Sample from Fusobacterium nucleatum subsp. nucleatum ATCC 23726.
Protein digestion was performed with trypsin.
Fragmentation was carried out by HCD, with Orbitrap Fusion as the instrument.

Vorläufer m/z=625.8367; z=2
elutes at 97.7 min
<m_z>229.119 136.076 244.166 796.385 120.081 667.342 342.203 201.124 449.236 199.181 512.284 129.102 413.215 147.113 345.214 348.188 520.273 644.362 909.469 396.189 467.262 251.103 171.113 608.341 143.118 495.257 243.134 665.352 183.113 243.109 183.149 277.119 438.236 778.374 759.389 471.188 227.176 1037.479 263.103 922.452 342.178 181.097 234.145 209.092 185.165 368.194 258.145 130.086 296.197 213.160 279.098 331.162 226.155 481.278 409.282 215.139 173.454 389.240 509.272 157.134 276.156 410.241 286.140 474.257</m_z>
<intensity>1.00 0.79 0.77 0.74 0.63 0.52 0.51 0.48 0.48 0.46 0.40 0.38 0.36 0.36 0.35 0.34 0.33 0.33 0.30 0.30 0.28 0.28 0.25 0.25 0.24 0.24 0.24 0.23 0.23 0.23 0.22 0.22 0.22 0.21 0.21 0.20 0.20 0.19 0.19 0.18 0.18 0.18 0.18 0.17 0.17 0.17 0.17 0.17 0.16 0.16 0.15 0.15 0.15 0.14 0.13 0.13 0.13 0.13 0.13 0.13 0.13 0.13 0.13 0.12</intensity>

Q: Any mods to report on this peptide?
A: No modification to report.

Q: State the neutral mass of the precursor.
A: M = (m/z − 1.00728) × 2 = 1249.659 Da.

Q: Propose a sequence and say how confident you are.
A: {"LDLIEFATNSK": 0.99}

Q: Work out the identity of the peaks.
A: F immonium (120.08), y1-H2O (129.10), y1-NH3 (130.09), y1 (147.11), a2 (201.12), b2 (229.12), y2 (234.15), y3-NH3 (331.16), b3 (342.20), y3 (348.19), y4 (449.24), y5 (520.27), y6 (667.34), y7-H2O (778.37), y7 (796.39), y8 (909.47)